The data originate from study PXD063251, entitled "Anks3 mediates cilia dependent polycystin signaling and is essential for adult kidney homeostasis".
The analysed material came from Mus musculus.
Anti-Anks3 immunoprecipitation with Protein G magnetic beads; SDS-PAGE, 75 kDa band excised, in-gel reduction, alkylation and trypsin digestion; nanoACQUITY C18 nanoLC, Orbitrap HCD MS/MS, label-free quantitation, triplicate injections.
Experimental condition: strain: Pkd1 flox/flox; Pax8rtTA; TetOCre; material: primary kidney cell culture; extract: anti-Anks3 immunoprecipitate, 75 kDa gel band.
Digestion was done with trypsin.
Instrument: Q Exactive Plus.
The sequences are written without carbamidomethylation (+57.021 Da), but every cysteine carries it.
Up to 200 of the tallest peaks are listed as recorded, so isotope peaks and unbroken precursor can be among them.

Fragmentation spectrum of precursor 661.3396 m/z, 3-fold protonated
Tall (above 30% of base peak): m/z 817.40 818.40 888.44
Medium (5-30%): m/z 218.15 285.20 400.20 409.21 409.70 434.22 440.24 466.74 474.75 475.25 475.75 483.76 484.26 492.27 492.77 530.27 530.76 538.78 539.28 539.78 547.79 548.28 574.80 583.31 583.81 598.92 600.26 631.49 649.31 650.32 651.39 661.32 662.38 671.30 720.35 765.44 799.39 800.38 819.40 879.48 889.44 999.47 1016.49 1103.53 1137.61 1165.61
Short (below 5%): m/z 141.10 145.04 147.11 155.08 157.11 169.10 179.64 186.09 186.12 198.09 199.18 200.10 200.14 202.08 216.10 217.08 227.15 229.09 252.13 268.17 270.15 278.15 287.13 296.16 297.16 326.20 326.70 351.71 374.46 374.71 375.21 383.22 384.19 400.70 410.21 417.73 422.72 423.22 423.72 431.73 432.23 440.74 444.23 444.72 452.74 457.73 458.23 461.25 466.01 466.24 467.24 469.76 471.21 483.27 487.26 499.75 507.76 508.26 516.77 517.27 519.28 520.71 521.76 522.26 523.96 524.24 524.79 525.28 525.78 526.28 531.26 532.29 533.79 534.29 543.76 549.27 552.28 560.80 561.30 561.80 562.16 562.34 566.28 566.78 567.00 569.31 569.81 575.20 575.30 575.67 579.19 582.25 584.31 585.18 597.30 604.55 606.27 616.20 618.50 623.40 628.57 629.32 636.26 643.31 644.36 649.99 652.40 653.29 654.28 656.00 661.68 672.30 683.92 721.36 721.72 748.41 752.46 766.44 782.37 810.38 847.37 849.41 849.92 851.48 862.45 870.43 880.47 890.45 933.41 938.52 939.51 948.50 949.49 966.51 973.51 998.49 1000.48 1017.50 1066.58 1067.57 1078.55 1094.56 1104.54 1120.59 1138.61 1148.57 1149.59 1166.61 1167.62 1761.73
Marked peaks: y1 +K (147.11), y2 +A (218.15), y4 +SE (434.22), y6 +TN (649.31), y7 +A (720.35), y8 +P (817.40), y8^2 (409.21), y9 +A (888.44), y9^2 (444.72), y10 +Q (1016.49), y11 +S (1103.53), y17^2 (849.41), b2 +RK (285.20), b6 (651.39), b6^2 (326.20), b7 +N (765.44), b7^2 (383.22), b8 +N (879.48), b8^2 (440.24), b9 +S (966.51), b9^2 (483.76), b10 +Q (1094.56), b10^2 (547.79), b11 +A (1165.61), b11^2 (583.31), y2-H2O (200.14), y8-H2O (799.39), y8-NH3 (800.38), y8-H2O^2 (400.20), y9-H2O (870.43), y10-H2O (998.49), y10-NH3 (999.47), y10-H2O^2 (499.75), b2-NH3 (268.17), b5-H2O (562.34), b7-NH3 (748.41), b7-NH3^2 (374.71), b8-NH3 (862.45), b8-NH3^2 (431.73), b9-H2O (948.50), b9-NH3 (949.49), b9-H2O^2 (474.75), b9-NH3^2 (475.25), b10-H2O^2 (538.78), b10-NH3^2 (539.28), b11-NH3 (1148.57), b11-NH3^2 (574.80), a6 (623.40), a8 (851.48), a9 (938.52), a10 (1066.58), a11 (1137.61), internal AP-CO (141.10), internal AP (169.10), internal AN (186.09), internal SQ-H2O (198.09), internal QA (200.10), internal NS (202.08), internal SQ (216.10), internal SE (217.08), internal NN (229.09), internal PTA-H2O (252.13), internal PTA (270.15), internal PPT-H2O (278.15), internal TAN (287.13), internal PPT (296.16), internal QAP (297.16), internal PTAN (384.19), internal PATNSE (600.26), b6^2 isotope (326.70), b7-NH3^2 isotope (375.21), y8-H2O^2 isotope (400.70), y8^2 isotope (409.70), y8^2 2nd isotope (410.21), b8-NH3^2 isotope (432.23), b8^2 isotope (440.74), b9-NH3^2 isotope (475.75), b9^2 isotope (484.26), b10-NH3^2 isotope (539.78), b11-NH3^2 isotope (575.30), b11^2 isotope (583.81), b11^2 2nd isotope (584.31), y6 isotope (650.32), y7 isotope (721.36), b7 isotope (766.44), y8 isotope (818.40), y8 2nd isotope (819.40), y9 isotope (889.44), y9 2nd isotope (890.45), y10-NH3 isotope (1000.48), y10 isotope (1017.50), a10 isotope (1067.57), y11 isotope (1104.54), a11 isotope (1138.61), b11 isotope (1166.61)
Best candidate: RKPPTANNSQAPATNSEAK, probability 99%
Modified residues: none; Elemental formula: C81H136N28O30; Monoisotopic mass: 1980.9977 Da; Mass error: -0.4 ppm; Share of listed intensity explained: 71%; Bonds covered: 12 of 18; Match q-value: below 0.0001; Taxon: Mus musculus; Observed mass: 1980.997 Da; Stretches of unproven order: R1-K2, P3-A6, T14-N15, S16-E17